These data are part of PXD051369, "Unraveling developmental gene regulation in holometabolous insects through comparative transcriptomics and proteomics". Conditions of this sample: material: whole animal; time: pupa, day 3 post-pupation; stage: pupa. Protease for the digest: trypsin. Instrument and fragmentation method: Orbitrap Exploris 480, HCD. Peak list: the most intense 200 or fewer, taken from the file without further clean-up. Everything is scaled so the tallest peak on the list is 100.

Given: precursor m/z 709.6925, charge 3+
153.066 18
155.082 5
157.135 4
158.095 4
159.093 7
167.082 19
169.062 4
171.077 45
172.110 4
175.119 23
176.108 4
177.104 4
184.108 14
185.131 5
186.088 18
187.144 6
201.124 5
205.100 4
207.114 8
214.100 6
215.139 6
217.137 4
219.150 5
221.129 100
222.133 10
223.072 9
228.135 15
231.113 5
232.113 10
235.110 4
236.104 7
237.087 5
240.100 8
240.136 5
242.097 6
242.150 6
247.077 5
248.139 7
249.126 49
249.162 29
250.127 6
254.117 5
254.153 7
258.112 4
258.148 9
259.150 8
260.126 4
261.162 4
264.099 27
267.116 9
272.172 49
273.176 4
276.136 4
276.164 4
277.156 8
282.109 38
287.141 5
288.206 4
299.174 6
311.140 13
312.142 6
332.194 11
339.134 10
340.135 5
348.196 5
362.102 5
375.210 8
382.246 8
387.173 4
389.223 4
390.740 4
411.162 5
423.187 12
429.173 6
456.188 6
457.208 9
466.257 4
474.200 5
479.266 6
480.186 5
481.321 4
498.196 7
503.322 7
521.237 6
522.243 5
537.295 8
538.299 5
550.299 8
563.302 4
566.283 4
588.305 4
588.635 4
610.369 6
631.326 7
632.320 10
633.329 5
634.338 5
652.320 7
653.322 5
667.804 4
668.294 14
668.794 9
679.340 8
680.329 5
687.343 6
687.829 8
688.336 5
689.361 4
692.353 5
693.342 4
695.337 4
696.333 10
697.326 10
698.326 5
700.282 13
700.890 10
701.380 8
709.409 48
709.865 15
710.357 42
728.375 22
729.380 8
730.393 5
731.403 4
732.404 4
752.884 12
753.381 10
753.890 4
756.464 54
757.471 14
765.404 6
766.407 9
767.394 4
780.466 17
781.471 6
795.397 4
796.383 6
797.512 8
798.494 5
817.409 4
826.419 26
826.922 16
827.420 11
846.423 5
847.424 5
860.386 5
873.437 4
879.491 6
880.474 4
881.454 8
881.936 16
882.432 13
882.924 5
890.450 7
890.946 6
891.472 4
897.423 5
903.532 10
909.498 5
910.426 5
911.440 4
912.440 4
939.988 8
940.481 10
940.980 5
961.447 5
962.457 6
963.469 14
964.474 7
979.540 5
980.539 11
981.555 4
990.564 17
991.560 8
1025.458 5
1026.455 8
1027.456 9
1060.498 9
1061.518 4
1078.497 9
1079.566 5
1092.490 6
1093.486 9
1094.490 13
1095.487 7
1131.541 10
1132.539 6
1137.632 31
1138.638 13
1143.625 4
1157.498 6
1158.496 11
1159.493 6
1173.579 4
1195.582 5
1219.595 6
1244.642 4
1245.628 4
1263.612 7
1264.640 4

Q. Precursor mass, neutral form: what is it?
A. Subtract 1.00728 from the m/z and multiply the result by 3: 2126.056 Da.

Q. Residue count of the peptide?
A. The peptide has 17 residues.

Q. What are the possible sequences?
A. TFVQFLQK[+57.0215]DHFEAFGQK, 0.90

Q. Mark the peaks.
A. 221.129 a2, 222.133 a2 13C, 231.113 b2-H2O, 240.136 y4++, 249.126 b2, 250.127 b2 13C, 258.148 y2-NH3, 276.136 internal AFG, 332.194 y3, 348.196 b3, 389.223 internal QFL, 479.266 y4, 550.299 y5, 632.320 y10++, 679.340 y6, 687.343 y11-H2O++, 687.829 y11-NH3++, 688.336 y11-NH3++ 13C, 696.333 y11++, 752.884 y12++, 753.381 y12++ 13C, 817.409 y13-H2O++, 826.419 y7, 827.420 y7 13C, 847.424 b7-NH3, 881.454 y14-H2O++, 881.936 y14-NH3++, 882.432 y14-NH3++ 13C, 890.450 y14++, 890.946 y14++ 13C, 939.988 y15++, 963.469 y8, 964.474 y8 13C, 1060.498 y9-H2O, 1078.497 y9, 1245.628 y10-H2O, 1263.612 y10

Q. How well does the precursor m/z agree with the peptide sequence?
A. With a calculated m/z of 709.6935, the error comes to -1.3 ppm.